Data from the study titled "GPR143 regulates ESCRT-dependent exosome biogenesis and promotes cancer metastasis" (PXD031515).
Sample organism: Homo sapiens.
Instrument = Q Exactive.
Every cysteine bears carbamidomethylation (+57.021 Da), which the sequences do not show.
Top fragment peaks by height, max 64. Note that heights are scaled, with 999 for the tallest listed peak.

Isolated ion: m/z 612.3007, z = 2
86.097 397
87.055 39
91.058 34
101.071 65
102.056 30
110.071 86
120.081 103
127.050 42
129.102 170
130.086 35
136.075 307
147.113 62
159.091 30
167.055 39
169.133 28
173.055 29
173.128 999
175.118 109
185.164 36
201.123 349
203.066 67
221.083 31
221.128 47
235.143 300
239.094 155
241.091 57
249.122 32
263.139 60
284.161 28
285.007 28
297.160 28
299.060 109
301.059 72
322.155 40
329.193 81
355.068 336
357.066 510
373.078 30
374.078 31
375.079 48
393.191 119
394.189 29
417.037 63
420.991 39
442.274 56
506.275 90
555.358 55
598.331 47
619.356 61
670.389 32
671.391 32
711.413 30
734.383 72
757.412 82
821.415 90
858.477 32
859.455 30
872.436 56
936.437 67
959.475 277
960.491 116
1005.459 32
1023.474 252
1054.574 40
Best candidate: SLSDSDLLAM[Oxidation]R
Confidence in the match: very high, 99%
Lower-ranked matches: -
Precursor error: +0.4 ppm
Bond coverage: 9 of 10
Protein match: Exostosin-like 3 (EXTL3, O43909)
Position in protein: 499-509
Species: Homo sapiens
Ions assigned:
- L/I immonium, 86.097
- a2, 173.128
- y1, 175.118
- b2, 201.123
- y2, 322.155
- y3-64, 329.193
- y3, 393.191
- y3 M+1, 394.189
- y4-64, 442.274
- y4, 506.275
- y5-64, 555.358
- y5, 619.356
- y6-64, 670.389
- y6, 734.383
- y7-64, 757.412
- y7, 821.415
- y8-64, 872.436
- y8, 936.437
- y9-64, 959.475
- y9-64 M+1, 960.491
- y9-18, 1005.459
- y9, 1023.474